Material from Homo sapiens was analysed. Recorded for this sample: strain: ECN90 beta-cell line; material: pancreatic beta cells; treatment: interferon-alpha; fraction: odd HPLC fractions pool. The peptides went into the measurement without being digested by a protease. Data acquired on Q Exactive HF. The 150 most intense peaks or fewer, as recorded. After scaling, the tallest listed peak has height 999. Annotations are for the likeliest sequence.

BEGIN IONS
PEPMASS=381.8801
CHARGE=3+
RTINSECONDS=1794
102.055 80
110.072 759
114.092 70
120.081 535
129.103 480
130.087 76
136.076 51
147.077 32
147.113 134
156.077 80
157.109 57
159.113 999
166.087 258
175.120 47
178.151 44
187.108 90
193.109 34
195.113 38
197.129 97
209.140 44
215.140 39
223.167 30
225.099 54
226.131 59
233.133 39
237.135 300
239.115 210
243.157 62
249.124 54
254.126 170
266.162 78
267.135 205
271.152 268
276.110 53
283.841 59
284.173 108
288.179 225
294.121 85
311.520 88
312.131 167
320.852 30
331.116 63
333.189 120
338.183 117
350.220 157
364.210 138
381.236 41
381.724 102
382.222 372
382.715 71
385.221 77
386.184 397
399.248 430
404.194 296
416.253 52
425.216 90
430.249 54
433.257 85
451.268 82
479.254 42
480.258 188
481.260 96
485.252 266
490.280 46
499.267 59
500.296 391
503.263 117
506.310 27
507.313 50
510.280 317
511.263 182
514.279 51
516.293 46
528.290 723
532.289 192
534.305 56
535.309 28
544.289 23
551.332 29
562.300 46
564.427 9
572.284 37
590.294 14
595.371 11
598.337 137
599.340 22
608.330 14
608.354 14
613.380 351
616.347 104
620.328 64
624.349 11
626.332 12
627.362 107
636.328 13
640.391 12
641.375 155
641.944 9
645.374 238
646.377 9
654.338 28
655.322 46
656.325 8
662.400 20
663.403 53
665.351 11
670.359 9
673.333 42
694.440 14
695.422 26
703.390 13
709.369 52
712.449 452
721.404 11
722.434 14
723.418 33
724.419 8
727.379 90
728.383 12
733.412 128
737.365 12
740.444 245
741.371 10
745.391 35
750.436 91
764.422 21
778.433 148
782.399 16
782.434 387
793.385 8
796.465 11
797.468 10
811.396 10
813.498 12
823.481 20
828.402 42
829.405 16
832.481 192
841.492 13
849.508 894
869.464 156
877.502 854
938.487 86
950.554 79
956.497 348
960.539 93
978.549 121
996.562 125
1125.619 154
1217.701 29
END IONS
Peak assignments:
m/z 166.087: y(1)+ +F
m/z 267.135: y(2)+ +T
m/z 404.194: y(3)+ +H
m/z 503.263: y(4)+ +V
m/z 616.347: y(5)+ +I
m/z 745.391: y(6)+ +E
m/z 271.152: b(2)+ +RN
m/z 399.248: b(3)+ +K
m/z 528.290: b(4)+ +E
m/z 641.375: b(5)+ +I
m/z 740.444: b(6)+ +V
m/z 877.502: b(7)+ +H
m/z 978.549: b(8)+ +T
m/z 249.124: y(2)-H2O+
m/z 386.184: y(3)-H2O+
m/z 485.252: y(4)-H2O+
m/z 598.337: y(5)-H2O+
m/z 727.379: y(6)-H2O+
m/z 254.126: b(2)-NH3+
m/z 510.280: b(4)-H2O+
m/z 511.263: b(4)-NH3+
m/z 624.349: b(5)-NH3+
m/z 722.434: b(6)-H2O+
m/z 723.418: b(6)-NH3+
m/z 430.249: b(7)-H2O++
m/z 960.539: b(8)-H2O+
m/z 243.157: a(2)+
m/z 500.296: a(4)+
m/z 613.380: a(5)+
m/z 712.449: a(6)+
m/z 849.508: a(7)+
m/z 950.554: a(8)+
m/z 338.183: internal VHT
m/z 350.220: internal IVH
m/z 451.268: internal IVHT
m/z 102.055: Imm-E
m/z 110.072: Imm-H
m/z 120.081: Imm-F
m/z 599.340: y(5)-H2O+ isotope
m/z 724.419: b(6)-NH3+ isotope
m/z 728.383: y(6)-H2O+ isotope
Hits: {"RNKEIVHTF": "99%"}
Mods: none; Calculated monoisotopic mass: 1142.6196 Da; Error: -1.0 ppm; Explained intensity: 51%; Backbone bonds with an ion: 7 of 8; Protein: WD repeat-containing protein 36 (WDR36, Q8NI36); Protein positions: 94-102
Further peaks fit a co-eluting peptide: RLYTKFSAR [z=3] - y(1)+ 175.120, y(3)+ 333.189, b(3)+ 433.257, y(4)+ 480.258, b(4)+ 534.305, y(5)+ 608.354, b(5)+ 662.400